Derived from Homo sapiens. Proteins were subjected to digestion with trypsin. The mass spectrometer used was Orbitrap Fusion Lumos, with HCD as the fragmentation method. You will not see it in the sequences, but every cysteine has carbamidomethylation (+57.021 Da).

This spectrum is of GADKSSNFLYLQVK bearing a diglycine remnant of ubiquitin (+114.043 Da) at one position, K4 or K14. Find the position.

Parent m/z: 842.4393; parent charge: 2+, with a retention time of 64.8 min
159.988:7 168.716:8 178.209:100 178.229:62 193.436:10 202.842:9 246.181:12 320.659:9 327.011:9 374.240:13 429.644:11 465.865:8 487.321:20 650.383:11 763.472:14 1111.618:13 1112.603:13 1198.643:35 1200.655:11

With the modification at K4, the peptide reads GADK[+114.0429]SSNFLYLQVK. Looking at y4 at 487.321, y6 at 763.472 and y10 at 1198.643, the match is with K4, not with K14.

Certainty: 0.99
Assignments: y2 +VK = 246.18 | y3 +Q = 374.24 | y4 +L = 487.32 | y5 +Y = 650.38 | y6 +L = 763.47 | y9 +SNF = 1111.62 | y10 +S = 1198.64